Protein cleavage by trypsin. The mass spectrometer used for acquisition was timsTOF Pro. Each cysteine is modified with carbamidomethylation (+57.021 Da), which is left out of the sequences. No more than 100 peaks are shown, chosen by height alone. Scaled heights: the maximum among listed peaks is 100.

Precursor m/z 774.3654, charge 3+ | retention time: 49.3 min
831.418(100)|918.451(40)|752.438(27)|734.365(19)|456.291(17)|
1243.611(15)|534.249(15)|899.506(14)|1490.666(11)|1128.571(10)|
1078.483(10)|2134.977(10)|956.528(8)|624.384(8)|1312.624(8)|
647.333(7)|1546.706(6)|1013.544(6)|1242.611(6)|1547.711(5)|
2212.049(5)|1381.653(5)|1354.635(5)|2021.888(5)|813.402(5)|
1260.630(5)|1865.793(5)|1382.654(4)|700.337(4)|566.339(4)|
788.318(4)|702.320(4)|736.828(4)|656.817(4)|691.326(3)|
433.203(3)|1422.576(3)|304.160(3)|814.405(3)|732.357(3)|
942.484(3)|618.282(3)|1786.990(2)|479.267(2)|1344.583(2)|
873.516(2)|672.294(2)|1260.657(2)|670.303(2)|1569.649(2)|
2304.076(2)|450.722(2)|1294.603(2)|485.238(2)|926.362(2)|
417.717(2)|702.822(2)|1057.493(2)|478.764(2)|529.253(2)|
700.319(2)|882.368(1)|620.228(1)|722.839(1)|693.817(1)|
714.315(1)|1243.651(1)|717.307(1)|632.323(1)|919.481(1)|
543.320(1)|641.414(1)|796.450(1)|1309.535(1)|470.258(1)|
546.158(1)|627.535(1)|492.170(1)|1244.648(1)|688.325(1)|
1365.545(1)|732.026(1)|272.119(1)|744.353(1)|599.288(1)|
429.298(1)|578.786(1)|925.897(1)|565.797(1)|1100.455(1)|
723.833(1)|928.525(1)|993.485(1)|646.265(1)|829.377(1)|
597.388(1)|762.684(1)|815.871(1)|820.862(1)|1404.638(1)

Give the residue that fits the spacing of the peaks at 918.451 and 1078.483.
Measured gap 160.032 versus residue mass 160.031: a match to cysteine (C) with carbamidomethylation.

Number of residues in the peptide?
21 residues long.

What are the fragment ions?
304.16 y2; 433.20 y3; 450.72 y8-H2O++; 456.29 b4; 470.26 b9-NH3++; 478.76 b9++; 534.25 y4; 624.38 b6; 647.33 y5; 702.32 b13++; 702.82 b13++ 13C; 734.37 y6; 736.83 b14-H2O++; 752.44 b7; 813.40 y7-H2O; 814.41 y7-H2O 13C; 831.42 y7; 899.51 b8; 918.45 y8; 956.53 b9; 1013.54 b10; 1078.48 y9; 1128.57 b11; 1243.61 b12; 1365.55 y12; 1422.58 y13; 1490.67 b14; 1569.65 y14; 1865.79 y17; 2021.89 y18; 2134.98 y19

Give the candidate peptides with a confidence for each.
SVLRPAQFGGDDCSPSLTEER
Estimated confidence: high